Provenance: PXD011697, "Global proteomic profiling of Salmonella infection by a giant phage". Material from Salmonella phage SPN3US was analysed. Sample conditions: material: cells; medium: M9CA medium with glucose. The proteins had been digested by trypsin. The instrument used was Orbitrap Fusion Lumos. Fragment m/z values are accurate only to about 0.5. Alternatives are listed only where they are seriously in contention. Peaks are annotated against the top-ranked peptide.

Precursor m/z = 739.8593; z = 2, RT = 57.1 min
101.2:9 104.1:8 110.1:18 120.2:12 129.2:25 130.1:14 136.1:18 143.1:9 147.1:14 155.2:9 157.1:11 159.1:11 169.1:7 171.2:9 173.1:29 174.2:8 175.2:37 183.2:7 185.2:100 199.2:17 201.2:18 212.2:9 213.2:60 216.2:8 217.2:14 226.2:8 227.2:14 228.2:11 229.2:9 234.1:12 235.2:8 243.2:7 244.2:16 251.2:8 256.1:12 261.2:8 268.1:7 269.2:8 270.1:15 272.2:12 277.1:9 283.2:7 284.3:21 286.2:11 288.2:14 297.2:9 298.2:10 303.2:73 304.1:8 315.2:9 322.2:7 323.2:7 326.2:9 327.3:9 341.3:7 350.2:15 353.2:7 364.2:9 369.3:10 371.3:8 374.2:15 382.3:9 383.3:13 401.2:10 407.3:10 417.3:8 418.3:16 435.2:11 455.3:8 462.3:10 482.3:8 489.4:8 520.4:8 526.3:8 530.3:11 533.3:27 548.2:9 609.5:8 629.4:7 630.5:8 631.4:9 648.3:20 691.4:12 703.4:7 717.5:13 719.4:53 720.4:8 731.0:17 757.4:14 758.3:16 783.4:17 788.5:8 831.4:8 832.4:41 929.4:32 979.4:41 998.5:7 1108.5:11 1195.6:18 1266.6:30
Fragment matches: 175.2 [y1 +R], 303.2 [y2 +Q], 418.3 [y3 +D], 533.3 [y4 +D], 648.3 [y5 +D], 719.4 [y6 +A], 832.4 [y7 +L], 979.4 [y8 +F], 1108.5 [y9 +E], 1195.6 [y10 +S], 1266.6 [y11 +A], 213.2 [b2 +VI], 284.3 [b3 +A], 371.3 [b4 +S], 831.4 [b8], 286.2 [y2-NH3], 401.2 [y3-NH3], 353.2 [b4-H2O], 482.3 [b5-H2O], 629.4 [b6-H2O], 185.2 [a2], 256.1 [a3], 731.0 [precursor-H2O 2+], 120.2 [imm. F], 720.4 [y6 iso1]
Peptide call: VIASEFLADDDQR [0.99]
Theoretical neutral mass: 1477.7049 Da; Precursor error: -0.6 ppm; Matched intensity: 44%; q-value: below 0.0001; Stretches of unproven order: V1-I2